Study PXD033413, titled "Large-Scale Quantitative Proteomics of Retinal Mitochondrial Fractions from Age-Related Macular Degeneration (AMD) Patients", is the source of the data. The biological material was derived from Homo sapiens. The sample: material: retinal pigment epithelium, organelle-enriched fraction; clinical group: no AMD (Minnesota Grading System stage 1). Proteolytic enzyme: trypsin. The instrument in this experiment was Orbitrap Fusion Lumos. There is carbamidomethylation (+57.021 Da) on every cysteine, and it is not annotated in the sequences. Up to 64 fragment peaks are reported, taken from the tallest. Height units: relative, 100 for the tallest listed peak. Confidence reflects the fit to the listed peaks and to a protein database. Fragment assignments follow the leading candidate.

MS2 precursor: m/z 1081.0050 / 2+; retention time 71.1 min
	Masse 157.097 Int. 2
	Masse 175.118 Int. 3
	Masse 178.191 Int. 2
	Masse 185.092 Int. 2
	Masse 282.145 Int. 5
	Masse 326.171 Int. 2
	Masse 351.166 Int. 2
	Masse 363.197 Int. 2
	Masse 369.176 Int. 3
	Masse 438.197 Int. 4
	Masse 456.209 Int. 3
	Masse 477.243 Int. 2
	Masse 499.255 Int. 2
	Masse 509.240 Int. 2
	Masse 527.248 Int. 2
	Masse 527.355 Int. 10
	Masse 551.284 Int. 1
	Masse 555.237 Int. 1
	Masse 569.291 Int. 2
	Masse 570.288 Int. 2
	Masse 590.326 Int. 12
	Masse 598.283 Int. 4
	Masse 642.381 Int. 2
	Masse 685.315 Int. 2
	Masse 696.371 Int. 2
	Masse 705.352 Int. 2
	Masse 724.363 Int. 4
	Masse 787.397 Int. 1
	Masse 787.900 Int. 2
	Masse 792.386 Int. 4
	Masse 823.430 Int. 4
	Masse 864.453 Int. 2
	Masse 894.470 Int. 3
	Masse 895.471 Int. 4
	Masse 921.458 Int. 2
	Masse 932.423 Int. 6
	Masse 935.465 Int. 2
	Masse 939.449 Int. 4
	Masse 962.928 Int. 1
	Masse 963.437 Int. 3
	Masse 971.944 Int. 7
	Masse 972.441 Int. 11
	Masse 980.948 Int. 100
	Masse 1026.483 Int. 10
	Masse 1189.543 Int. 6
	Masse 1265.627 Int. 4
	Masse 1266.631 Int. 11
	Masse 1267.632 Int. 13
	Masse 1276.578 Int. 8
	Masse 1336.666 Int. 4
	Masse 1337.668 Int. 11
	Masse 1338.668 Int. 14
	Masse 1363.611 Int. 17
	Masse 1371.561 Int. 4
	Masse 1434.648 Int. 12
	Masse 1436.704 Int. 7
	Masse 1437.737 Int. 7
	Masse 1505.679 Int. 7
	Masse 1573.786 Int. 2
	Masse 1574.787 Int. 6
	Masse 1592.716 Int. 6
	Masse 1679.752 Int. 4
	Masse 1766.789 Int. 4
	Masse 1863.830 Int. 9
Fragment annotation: y1 = 175.118 | y3 = 363.197 | y4 = 477.243 | y5 = 590.326 | y6 = 705.352 | y7 = 792.386 | y8 = 939.449 | y9 = 1026.483 | y10 = 1189.543 | y11 = 1276.578 | y12 = 1363.611 | y13 = 1434.648 | y14 = 1505.679 | y15 = 1592.716 | y16 = 1679.752 | y17 = 1766.789 | y18 = 1863.830 | y18^2 = 932.423 | y19^2 = 980.948 | b6 = 569.291 | y19-H2O^2 = 971.944 | y19-NH3^2 = 972.441 | b6-H2O = 551.284 | internal SP-CO = 157.097 | internal SP = 185.092 | internal SPP = 282.145 | internal SPPS = 369.176 | internal PPSSS = 456.209 | internal PPSSSA = 527.248
Top candidate: LSPPSSSAASSYSFSDLNSTR (confidence 99%)
Modified residues: none; Molecular formula: C91H141N25O36; Intensity explained: 63%; Cleavages seen: 18 of 20; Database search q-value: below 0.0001; From protein: Emerin (EMD, P50402); Precursor neutral mass: 2159.995 Da
Probably co-isolated: AEATTLHVAPQGTAMAVSTFR, charge 2, m/z 1080.05; its peaks: b7 = 724.363 | b8 = 823.430 | b9 = 894.470 | y12 = 1265.627 | y13 = 1336.666